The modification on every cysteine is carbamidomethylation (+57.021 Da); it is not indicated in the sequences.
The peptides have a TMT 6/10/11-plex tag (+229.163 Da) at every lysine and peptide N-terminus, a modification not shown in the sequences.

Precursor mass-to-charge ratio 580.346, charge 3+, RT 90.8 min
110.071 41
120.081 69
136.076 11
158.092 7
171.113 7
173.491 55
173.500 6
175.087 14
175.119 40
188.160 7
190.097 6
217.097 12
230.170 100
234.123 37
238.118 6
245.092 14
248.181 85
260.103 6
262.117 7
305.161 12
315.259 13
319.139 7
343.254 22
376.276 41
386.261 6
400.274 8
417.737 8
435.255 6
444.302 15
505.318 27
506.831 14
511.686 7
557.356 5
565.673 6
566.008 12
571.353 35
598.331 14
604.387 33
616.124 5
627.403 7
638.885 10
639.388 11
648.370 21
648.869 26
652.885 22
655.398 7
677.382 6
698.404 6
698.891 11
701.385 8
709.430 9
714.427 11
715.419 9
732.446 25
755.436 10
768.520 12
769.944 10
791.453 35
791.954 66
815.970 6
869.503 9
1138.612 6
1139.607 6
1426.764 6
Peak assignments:
* 175.119 = y1
* 598.331 = y4
* 648.370 = y8++
* 698.891 = y9++
* 343.254 = b1
* 444.302 = b2
* 655.398 = b4
* 506.831 = b5++
* 571.353 = b6++
* 652.885 = b7++
* 709.430 = b8++
* 158.092 = y1-NH3
* 305.161 = y2-NH3
* 315.259 = a1
* 627.403 = a4
* 698.404 = internal PNKE
* 120.081 = immonium F
* 136.076 = immonium Y
* 230.170 = whole tag
* 648.869 = y8++ iso1
Call: LTPNKEYIFR
Conf.: 0.99
Intensity explained: 39%
Backbone bonds with an ion: 8 of 9
Order taken from the database: P3-N4

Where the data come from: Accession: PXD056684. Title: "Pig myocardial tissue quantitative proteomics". Species: Sus scrofa domesticus. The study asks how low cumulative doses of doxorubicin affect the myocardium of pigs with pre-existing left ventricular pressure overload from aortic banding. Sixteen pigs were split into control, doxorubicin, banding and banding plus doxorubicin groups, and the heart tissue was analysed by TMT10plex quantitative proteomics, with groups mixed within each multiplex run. The sample: strain: Large White; material: myocardial tissue. Proteolytic enzyme: trypsin. Instrument: Orbitrap Fusion; fragmentation: HCD.